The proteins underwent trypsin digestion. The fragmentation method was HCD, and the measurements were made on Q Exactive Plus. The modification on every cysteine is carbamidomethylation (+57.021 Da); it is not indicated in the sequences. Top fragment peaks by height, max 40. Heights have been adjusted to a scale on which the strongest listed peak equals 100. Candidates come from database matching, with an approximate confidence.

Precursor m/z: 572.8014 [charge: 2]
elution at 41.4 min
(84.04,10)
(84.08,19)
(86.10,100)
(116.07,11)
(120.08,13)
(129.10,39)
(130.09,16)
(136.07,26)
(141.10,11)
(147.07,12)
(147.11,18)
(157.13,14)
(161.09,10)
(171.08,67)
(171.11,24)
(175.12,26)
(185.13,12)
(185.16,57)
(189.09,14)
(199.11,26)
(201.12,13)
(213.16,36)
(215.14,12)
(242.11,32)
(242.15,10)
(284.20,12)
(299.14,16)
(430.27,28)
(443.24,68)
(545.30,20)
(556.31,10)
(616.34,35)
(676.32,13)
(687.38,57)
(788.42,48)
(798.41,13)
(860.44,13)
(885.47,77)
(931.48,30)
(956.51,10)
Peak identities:
175.12  y_1 +R
430.27  y_4 +IAA
545.30  y_5 +D
616.34  y_6 +A
687.38  y_7 +A
788.42  y_8 +T
885.47  y_9 +P
443.24  y_9++
956.51  y_10 +A
189.09  b_2 +TS
171.08  b_2-H2O
242.11  b_3-H2O
161.09  a_2
157.13  int(IA-CO)
171.11  int(PT-CO)
185.13  int(IA)
199.11  int(PT)
86.10  imm. L/I
Ranking:
* TSAPTAADIAAR - 99%
PTMs: none
Chemical formula: C47H81N15O18
Mass error: -0.1 ppm
Intensity explained: 62%
Precursor neutral mass: 1143.588 Da
Residues whose order the peaks leave open: T1-S2, I9-A11